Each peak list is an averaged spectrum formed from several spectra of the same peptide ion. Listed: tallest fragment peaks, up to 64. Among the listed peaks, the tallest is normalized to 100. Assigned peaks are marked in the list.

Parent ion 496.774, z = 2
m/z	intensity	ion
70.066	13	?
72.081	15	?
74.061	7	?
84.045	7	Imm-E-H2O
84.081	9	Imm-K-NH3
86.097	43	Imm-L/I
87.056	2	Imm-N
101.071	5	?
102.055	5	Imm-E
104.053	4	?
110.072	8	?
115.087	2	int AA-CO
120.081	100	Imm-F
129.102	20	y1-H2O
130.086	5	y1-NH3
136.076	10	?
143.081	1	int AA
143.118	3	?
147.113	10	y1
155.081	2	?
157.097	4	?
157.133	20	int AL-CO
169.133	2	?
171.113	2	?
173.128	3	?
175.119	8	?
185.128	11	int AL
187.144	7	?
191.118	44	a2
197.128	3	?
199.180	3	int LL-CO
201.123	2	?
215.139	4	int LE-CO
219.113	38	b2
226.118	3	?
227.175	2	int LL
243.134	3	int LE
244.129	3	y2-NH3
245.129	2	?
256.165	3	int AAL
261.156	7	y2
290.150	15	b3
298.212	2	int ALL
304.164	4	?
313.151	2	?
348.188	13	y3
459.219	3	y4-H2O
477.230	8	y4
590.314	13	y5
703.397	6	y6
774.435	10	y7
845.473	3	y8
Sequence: FAALLESNK - high
Modifications: none
Chemical formula: C45H73N11O14
Calculated monoisotopic mass: 991.5338 Da
Share of listed intensity explained: 79%
Bond coverage: 8 of 8
Residues the ladder does not order: none

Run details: This sample is of Escherichia coli origin. Fragmentation | HCD.